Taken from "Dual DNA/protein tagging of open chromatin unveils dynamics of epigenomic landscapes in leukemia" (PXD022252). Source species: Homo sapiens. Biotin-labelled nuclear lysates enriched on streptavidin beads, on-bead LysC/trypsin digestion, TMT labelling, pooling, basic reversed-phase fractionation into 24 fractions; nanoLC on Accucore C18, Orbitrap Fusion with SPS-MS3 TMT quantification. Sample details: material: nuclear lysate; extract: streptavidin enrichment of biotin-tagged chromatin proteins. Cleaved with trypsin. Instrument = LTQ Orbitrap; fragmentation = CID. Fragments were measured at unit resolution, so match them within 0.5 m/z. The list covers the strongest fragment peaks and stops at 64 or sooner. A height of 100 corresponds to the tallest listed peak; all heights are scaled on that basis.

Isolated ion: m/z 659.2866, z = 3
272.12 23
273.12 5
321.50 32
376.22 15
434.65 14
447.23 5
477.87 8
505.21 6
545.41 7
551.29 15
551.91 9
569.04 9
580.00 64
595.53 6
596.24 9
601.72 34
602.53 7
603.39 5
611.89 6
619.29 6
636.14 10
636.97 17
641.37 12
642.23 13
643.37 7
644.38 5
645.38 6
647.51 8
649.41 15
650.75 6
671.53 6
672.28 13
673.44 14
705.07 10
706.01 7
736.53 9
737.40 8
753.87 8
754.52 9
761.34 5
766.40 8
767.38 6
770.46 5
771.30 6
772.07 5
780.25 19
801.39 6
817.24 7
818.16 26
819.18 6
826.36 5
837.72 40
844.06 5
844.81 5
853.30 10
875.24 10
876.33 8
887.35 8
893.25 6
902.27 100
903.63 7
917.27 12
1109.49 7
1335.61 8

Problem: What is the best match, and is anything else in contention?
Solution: [Acetyl]-MEDSEALGFEHMGLDPR, confident, 99%

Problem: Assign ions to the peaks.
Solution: 902.27 (y16 2+), 580.00 (y10 2+), 837.72 (y15 2+), 601.72 (y16 3+), 818.16 (b7), 272.12 (y2), 780.25 (y14 2+), 551.29 (y9 2+), 672.28 (y12 2+), 853.30 (b15 2+), 875.24 (b8), 636.14 (y11 2+ or b11-H2O 2+), 705.07 (b6), 736.53 (y13 2+), 477.87 (y8 2+), 819.18 (b7 13C), 505.21 (b4)

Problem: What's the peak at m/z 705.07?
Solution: The peak at m/z 705.07 is b6: the first 6 residues (MEDSEA), charge 1+.

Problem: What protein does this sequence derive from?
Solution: Probable ATP-dependent RNA helicase DDX56 (DDX56, Q9NY93), residues 1 to 17.